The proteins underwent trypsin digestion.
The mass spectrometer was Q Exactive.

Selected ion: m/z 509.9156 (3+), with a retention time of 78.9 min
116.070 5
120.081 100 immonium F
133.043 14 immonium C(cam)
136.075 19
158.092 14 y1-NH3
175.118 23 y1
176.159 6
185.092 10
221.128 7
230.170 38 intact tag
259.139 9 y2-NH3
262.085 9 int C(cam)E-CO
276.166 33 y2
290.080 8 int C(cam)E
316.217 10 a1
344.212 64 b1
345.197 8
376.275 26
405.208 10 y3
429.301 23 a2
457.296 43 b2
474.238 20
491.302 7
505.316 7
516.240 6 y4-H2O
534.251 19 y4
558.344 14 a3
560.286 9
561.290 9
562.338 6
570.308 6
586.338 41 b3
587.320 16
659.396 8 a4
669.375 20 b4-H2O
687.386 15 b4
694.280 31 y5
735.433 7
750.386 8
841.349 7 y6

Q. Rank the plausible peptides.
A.
  (tmt)-NLETFC(cam)EETR - 99%